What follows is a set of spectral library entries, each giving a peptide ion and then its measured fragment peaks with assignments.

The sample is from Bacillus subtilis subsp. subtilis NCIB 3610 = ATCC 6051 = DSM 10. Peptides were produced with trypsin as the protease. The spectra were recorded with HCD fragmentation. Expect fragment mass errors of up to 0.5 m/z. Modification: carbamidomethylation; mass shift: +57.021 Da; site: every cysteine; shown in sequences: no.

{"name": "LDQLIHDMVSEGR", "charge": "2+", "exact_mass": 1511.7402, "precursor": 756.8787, "MZ": [201.00, 211.15, 213.12, 214.05, 215.02, 227.12, 228.10, 229.12, 232.15, 233.15, 241.08, 242.14, 243.98, 246.12, 247.15, 251.25, 253.21, 258.14, 272.14, 276.16, 284.13, 299.15, 300.19, 301.19, 311.13, 312.22, 313.09, 327.15, 328.19, 329.18, 339.15, 340.19, 341.17, 345.21, 353.20, 355.16, 357.16, 358.17, 361.18, 366.13, 367.07, 384.16, 385.14, 398.24, 412.20, 413.13, 424.25, 425.26, 427.24, 428.16, 440.22, 441.20, 442.14, 448.16, 452.12, 465.92, 470.13, 471.06, 474.32, 483.24, 510.13, 511.26, 522.25, 525.23, 527.25, 538.11, 547.10, 552.07, 555.17, 556.12, 570.14, 579.00, 583.20, 593.52, 624.32, 634.09, 642.48, 674.93, 678.20, 679.07, 700.55, 739.20, 740.13, 793.27, 794.25, 930.32, 931.41, 950.48, 958.45, 1015.54, 1016.71, 1043.40, 1044.39, 1156.57, 1157.38, 1168.39, 1169.63, 1184.69, 1185.70, 1186.71], "y": [7, 6, 6, 7, 8, 7, 8, 15, 25, 6, 8, 15, 16, 6, 10, 8, 10, 8, 10, 8, 14, 41, 19, 11, 6, 10, 8, 20, 12, 13, 7, 9, 10, 9, 6, 9, 87, 14, 6, 11, 11, 27, 24, 15, 25, 7, 7, 11, 6, 8, 10, 9, 16, 17, 6, 53, 35, 6, 7, 22, 6, 36, 9, 6, 10, 6, 14, 6, 10, 8, 9, 9, 9, 11, 10, 20, 16, 6, 44, 7, 12, 7, 7, 48, 11, 100, 22, 8, 21, 24, 7, 38, 13, 8, 8, 12, 6, 11, 17, 15], "ann": ["a2", "b2-H2O", "", "y2-H2O", "y2-NH3", "", "", "b2", "y2", "", "", "", "", "", "", "", "", "", "", "", "", "", "", "", "", "", "", "", "", "a3", "b3-H2O", "", "", "", "", "", "b3", "b3 M+1", "y3", "", "", "", "", "", "", "", "", "", "", "", "", "", "a4", "y4", "b4-H2O", "y8^2", "b4", "b4 M+1", "", "", "", "", "y9^2", "", "", "", "y5", "", "", "", "", "", "b5", "", "", "", "", "", "y6", "y6 M+1", "", "", "", "y7", "y7 M+1", "y8", "y8 M+1", "", "", "", "", "y9", "y9 M+1", "y10", "", "", "", "", "", ""]}
How sure: confident

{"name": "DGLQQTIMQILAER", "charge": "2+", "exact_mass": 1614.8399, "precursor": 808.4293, "MZ": [212.17, 213.23, 215.09, 216.06, 217.07, 227.11, 229.14, 239.12, 240.12, 241.12, 242.12, 243.05, 244.12, 245.19, 257.09, 258.13, 260.09, 268.15, 272.21, 286.15, 287.09, 298.11, 299.18, 300.16, 301.25, 303.09, 304.16, 323.18, 324.13, 325.11, 328.14, 340.09, 341.15, 342.14, 355.15, 357.15, 358.15, 369.12, 373.15, 375.21, 376.13, 382.22, 386.20, 396.14, 408.24, 412.22, 414.19, 415.08, 426.19, 431.24, 436.22, 438.04, 452.11, 454.19, 455.17, 482.15, 488.23, 489.17, 496.06, 498.17, 510.18, 515.08, 524.15, 542.11, 567.16, 580.12, 584.19, 593.00, 599.26, 601.30, 602.30, 608.20, 625.15, 626.25, 643.13, 648.29, 656.99, 666.09, 712.27, 729.28, 730.32, 738.29, 739.31, 756.26, 790.30, 791.33, 799.27, 800.32, 843.24, 860.64, 887.36, 973.47, 974.60, 1074.50, 1075.61, 1128.47, 1160.47, 1184.58, 1185.62, 1186.73], "y": [4, 6, 5, 4, 5, 7, 4, 6, 15, 4, 15, 7, 20, 6, 15, 15, 4, 5, 12, 33, 5, 5, 6, 4, 4, 8, 15, 5, 4, 5, 4, 7, 14, 4, 5, 11, 9, 6, 5, 40, 4, 4, 4, 6, 5, 4, 17, 4, 5, 4, 7, 4, 4, 10, 5, 4, 32, 7, 4, 5, 4, 5, 5, 13, 4, 4, 4, 5, 4, 21, 6, 7, 11, 8, 10, 14, 30, 5, 4, 31, 7, 10, 5, 5, 6, 5, 5, 5, 5, 100, 4, 50, 14, 65, 24, 6, 7, 7, 12, 4], "ann": ["", "", "", "", "", "", "", "", "", "", "", "", "", "", "", "", "", "b3-H2O", "", "b3", "", "", "", "", "", "", "y2", "", "", "", "", "", "", "", "", "y3-H2O", "", "", "", "y3", "y3 M+1", "", "a4", "b4-H2O", "", "", "b4", "b4 M+1", "", "", "", "", "", "", "", "", "y4", "y4 M+1", "", "", "", "", "b5-H2O", "b5", "", "", "", "", "", "y5", "y5 M+1", "", "b6-H2O", "", "b6", "", "y11-H2O^2", "", "", "y6", "y6 M+1", "b7-H2O", "", "b7", "", "", "", "", "", "y7", "b8", "y8", "y8 M+1", "y9", "y9 M+1", "b10", "", "y10-H2O", "y10-NH3", "y10-NH3 M+1"]}
How sure: confident